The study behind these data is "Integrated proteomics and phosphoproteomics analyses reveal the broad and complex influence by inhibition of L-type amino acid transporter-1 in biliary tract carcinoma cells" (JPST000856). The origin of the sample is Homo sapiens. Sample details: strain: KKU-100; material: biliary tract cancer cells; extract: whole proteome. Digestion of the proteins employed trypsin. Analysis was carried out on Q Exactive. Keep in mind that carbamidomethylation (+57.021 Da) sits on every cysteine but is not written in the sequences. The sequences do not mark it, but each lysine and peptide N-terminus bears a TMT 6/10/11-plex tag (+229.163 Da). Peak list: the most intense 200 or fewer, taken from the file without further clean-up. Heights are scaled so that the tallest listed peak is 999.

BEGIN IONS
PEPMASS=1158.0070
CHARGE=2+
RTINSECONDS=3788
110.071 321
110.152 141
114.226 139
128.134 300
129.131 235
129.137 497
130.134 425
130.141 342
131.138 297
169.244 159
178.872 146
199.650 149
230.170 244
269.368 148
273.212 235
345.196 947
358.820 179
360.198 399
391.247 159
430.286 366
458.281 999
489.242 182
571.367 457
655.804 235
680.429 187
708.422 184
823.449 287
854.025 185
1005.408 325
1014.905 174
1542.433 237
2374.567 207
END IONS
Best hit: DLIHDQDEDEEEEEGQR - confident, 99%
Formula: C90[13C]4H144N25[15N]O42; Calculated monoisotopic mass: 2314.0036 Da; Protein: NSFL1 cofactor p47 (NSFL1C, Q9UNZ2); Taxon: Homo sapiens; Neutral mass: 2313.999 Da; Residues the ladder does not order: Q6-D9, G15-R17
What each peak is:
mz,ion
360.20,y(3)
489.24,y(4)
1005.41,y(8)
345.20,b(1)
458.28,b(2)
571.37,b(3)
708.42,b(4)
823.45,b(5)
655.80,b(9)^2+
430.29,a(2)
680.43,a(4)
110.07,imm H
230.17,cleaved tag
128.13,reporter
129.13,reporter
129.14,reporter
130.13,reporter
130.14,reporter
131.14,reporter